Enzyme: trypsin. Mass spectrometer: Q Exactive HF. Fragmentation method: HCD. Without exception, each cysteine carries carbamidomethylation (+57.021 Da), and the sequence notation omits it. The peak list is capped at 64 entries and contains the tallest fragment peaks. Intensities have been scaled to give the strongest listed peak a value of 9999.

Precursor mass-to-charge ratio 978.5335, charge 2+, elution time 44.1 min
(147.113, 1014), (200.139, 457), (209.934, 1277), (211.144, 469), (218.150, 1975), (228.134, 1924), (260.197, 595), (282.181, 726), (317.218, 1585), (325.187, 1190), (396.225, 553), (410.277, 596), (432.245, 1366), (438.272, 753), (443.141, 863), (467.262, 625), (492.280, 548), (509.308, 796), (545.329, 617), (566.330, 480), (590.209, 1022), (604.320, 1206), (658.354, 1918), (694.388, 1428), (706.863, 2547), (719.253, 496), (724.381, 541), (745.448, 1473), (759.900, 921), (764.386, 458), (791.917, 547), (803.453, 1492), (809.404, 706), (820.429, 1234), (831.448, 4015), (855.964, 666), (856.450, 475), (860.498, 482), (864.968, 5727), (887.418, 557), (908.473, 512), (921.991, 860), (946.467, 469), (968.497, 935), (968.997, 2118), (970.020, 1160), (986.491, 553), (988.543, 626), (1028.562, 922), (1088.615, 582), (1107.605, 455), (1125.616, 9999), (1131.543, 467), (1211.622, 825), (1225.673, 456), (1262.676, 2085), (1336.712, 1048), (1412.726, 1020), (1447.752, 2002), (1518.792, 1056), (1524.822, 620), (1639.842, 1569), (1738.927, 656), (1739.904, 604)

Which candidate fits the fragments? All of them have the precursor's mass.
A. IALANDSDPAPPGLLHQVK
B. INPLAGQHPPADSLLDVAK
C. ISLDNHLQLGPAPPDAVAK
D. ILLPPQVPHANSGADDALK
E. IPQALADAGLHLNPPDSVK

INPLAGQHPPADSLLDVAK, option B. For the b and y ions, the match counts are 3 for A, 27 for B, 7 for C, 3 for D and 3 for E.

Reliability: very strong
Assigned peaks: 147.113 (y1), 200.139 (a2), 211.144 (PL internal), 218.150 (y2), 228.134 (b2), 282.181 (PLA internal), 317.218 (y3), 325.187 (b3), 396.225 (NPLA internal), 410.277 (a4), 432.245 (y4), 438.272 (b4), 467.262 (PLAGQ internal), 492.280 (b5-NH3), 509.308 (b5), 545.329 (y5), 566.330 (b6), 604.320 (PLAGQH internal), 694.388 (b7), 724.381 (y14(2+)), 745.448 (y7), 759.900 (y15(2+)), 803.453 (a8), 820.429 (b16(2+)), 831.448 (b8), 855.964 (y17-H2O(2+)), 856.450 (y17-NH3(2+)), 864.968 (y17(2+)), 921.991 (y18(2+)), 970.020 (prec-NH3(2+)), 1028.562 (y10), 1107.605 (y11-H2O), 1125.616 (y11), 1211.622 (b12), 1262.676 (y12), 1447.752 (y14), 1518.792 (y15), 1524.822 (b15), 1639.842 (b16), 1738.927 (b17)